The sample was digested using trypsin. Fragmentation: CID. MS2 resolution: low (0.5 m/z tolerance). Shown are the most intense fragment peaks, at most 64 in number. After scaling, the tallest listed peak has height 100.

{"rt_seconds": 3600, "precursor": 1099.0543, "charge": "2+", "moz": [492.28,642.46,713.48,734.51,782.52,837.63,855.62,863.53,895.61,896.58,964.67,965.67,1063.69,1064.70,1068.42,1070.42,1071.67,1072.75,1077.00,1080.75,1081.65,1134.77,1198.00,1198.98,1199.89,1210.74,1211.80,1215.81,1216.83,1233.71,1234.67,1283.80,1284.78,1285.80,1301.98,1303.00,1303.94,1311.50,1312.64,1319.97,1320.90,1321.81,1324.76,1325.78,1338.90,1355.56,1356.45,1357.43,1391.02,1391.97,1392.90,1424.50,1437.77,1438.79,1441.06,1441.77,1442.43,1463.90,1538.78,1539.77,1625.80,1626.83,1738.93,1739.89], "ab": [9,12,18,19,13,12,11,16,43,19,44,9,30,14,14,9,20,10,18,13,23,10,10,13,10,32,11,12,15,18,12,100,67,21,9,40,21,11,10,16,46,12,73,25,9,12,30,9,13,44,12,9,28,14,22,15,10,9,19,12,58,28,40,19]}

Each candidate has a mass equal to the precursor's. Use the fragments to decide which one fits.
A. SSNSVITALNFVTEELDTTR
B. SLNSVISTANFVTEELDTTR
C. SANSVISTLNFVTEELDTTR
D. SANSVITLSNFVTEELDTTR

Candidate C, SANSVISTLNFVTEELDTTR.

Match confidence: 0.99
Assigned peaks: 492.28 -> y4, 734.51 -> y6 +EL, 863.53 -> y7 +E, 964.67 -> y8 +T, 1063.69 -> y9 +V, 1210.74 -> y10 +F, 1324.76 -> y11 +N, 1437.77 -> y12 +L, 1538.78 -> y13 +T, 1625.80 -> y14 +S, 1738.93 -> y15 +I, 1134.77 -> b11, 1233.71 -> b12 +V, 1463.90 -> b14 +TE, 642.46 -> b7-17, 855.62 -> b9-18, 1215.81 -> b12-18, 1216.83 -> b12-17, 965.67 -> y8 13C, 1064.70 -> y9 13C, 1211.80 -> y10 13C, 1234.67 -> b12 13C, 1325.78 -> y11 13C, 1438.79 -> y12 13C, 1539.77 -> y13 13C, 1626.83 -> y14 13C, 1739.89 -> y15 13C